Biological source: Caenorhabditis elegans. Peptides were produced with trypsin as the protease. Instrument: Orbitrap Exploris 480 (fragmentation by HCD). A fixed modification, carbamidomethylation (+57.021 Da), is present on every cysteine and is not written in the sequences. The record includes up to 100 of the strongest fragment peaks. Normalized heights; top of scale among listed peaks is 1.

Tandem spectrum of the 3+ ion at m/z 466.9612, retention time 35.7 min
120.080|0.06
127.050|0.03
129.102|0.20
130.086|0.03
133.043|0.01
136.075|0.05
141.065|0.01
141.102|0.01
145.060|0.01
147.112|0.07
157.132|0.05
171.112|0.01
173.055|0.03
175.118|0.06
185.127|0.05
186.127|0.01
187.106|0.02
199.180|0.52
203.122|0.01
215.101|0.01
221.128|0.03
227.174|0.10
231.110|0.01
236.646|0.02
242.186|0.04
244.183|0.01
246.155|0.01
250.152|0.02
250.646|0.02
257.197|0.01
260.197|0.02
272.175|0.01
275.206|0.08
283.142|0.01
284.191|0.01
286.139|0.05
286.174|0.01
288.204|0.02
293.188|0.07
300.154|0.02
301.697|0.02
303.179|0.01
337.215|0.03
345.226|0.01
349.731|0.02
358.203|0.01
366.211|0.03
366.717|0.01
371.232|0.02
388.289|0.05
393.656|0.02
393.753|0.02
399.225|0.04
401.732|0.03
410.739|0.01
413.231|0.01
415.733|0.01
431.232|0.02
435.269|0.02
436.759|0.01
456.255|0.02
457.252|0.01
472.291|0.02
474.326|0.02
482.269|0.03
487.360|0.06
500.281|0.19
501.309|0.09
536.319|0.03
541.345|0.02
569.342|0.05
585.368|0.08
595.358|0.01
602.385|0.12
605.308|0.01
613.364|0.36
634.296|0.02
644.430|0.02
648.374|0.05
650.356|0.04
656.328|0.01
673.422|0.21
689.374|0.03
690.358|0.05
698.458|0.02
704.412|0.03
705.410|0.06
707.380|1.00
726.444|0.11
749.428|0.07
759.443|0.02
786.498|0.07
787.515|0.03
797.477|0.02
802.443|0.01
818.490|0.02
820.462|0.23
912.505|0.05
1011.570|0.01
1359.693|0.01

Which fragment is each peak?
y1-H2O at 129.102, y1-NH3 at 130.086, y1 at 147.112, y4(2+) at 244.183, b4(2+) at 250.646, y2-H2O at 257.197, y2 at 275.206, int(ADV) at 286.139, y5-NH3(2+) at 293.188, int(LAD) at 300.154, y5(2+) at 301.697, y6(2+) at 337.215, y3 at 388.289, y7(2+) at 393.753, b4-H2O at 482.269, y4 at 487.360, b4 at 500.281, y5-NH3 at 585.368, b5-H2O at 595.358, y5 at 602.385, b5 at 613.364, y6 at 673.422, b6 at 726.444, y7 at 786.498, b7 at 797.477, b8 at 912.505, b9 at 1011.570

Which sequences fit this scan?
#1 LRETILADVIKK - high

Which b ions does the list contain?
b4, b5, b6, b7, b8 and b9.